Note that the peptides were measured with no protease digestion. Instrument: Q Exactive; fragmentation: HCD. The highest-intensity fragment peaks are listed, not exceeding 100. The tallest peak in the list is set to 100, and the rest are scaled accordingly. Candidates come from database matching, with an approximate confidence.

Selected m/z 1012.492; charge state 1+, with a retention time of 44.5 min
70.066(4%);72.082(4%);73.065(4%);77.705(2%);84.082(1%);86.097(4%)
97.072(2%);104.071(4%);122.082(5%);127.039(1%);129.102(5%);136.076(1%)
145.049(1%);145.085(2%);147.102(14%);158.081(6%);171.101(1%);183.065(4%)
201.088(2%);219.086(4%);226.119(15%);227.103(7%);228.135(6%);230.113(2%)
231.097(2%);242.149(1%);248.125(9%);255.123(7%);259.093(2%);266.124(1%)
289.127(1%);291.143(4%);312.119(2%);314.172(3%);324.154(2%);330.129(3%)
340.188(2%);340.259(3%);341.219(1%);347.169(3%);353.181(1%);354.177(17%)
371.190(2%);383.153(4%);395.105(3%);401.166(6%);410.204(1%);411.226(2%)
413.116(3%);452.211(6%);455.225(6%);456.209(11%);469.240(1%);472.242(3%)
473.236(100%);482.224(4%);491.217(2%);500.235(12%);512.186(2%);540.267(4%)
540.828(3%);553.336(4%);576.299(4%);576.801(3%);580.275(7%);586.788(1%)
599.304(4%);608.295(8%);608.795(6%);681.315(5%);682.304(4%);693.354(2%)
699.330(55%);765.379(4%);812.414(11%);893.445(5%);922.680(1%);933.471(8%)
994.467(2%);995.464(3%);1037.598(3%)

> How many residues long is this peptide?
9 residues.

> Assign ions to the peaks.
y2 (248.125), y4 (473.236), y6 (699.330), y7 (812.414), b2 (201.088), b3 (314.172), b4 (411.226), b5 (540.267), b7 (765.379), b8 (893.445), y2-H2O (230.113), y4-H2O (455.225), y4-NH3 (456.209), y6-H2O (681.315), y6-NH3 (682.304), precursor-NH3 (995.464), PQ internal (226.119), PE internal (227.103), PEP internal (324.154), ELP internal (340.188), PQQ internal (354.177), PEPQQ internal (580.275), immonium P (70.066), immonium L/I (86.097)

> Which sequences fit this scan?
  AELPEPQQT, probability 99%

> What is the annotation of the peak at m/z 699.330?
The peak at m/z 699.330 is y6: the last 6 residues (PEPQQT), charge 1+.